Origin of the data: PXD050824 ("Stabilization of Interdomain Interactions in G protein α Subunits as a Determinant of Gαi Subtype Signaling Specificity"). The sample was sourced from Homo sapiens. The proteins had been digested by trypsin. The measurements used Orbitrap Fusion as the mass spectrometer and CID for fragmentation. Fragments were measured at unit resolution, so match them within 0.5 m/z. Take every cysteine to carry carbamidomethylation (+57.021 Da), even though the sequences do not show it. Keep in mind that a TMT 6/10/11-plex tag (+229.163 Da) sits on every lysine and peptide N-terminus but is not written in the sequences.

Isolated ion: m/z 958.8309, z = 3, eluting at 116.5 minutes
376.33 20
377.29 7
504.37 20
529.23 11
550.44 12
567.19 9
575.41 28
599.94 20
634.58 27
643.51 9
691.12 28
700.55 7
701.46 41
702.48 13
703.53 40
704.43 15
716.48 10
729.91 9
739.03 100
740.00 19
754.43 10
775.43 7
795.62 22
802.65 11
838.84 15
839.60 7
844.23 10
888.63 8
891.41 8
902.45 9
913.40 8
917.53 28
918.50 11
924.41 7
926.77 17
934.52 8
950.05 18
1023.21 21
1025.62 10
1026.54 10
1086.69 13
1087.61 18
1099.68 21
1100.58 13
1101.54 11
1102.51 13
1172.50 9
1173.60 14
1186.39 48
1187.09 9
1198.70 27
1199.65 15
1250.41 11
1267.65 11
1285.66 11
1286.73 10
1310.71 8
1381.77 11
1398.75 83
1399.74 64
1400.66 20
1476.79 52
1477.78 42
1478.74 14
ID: AEVTAPDGEVSLPSM[Oxidation]EVDVQAQK
Reliability: 99%
PTMs: oxidation on M15
Formula: C117[13C]8H206N28[15N]2O44S
Calculated monoisotopic mass: 2873.4734 Da
Error: -0.9 ppm
Intensity explained: 72%
Source protein: Protein AHNAK2 (AHNAK2, Q8IVF2)
Protein positions: 950-972
Precursor neutral mass: 2873.471 Da
Order taken from the database: A1-V3, T4-A5, P6-D7, G8-E9, P13-V17
Peak labels:
376.33 20 y1
377.29 7 y1 M+1
504.37 20 y2
529.23 11 b3
550.44 12 ?
567.19 9 ?
575.41 28 y3
599.94 20 ?
634.58 27 b11-H2O²⁺
643.51 9 b11²⁺
691.12 28 ?
700.55 7 ?
701.46 41 b5
702.48 13 b5 M+1
703.53 40 y4
704.43 15 y4 M+1
716.48 10 ?
729.91 9 ?
739.03 100 y11²⁺
740.00 19 ?
754.43 10 ?
775.43 7 ?
795.62 22 y12²⁺
802.65 11 y5
838.84 15 y13²⁺
839.60 7 ?
844.23 10 ?
888.63 8 y14²⁺
891.41 8 ?
902.45 9 ?
913.40 8 b7
917.53 28 y6
918.50 11 y6 M+1
924.41 7 ?
926.77 17 ?
934.52 8 ?
950.05 18 ?
1023.21 21 ?
1025.62 10 ?
1026.54 10 ?
1086.69 13 b19²⁺
1087.61 18 y18²⁺
1099.68 21 b9
1100.58 13 b9 M+1
1101.54 11 ?
1102.51 13 ?
1172.50 9 ?
1173.60 14 y20²⁺
1186.39 48 b21²⁺
1187.09 9 ?
1198.70 27 b10
1199.65 15 b10 M+1
1250.41 11 b22²⁺
1267.65 11 b11-H2O
1285.66 11 b11
1286.73 10 b11 M+1
1310.71 8 ?
1381.77 11 ?
1398.75 83 b12
1399.74 64 b12 M+1
1400.66 20 ?
1476.79 52 y11
1477.78 42 y11 M+1
1478.74 14 ?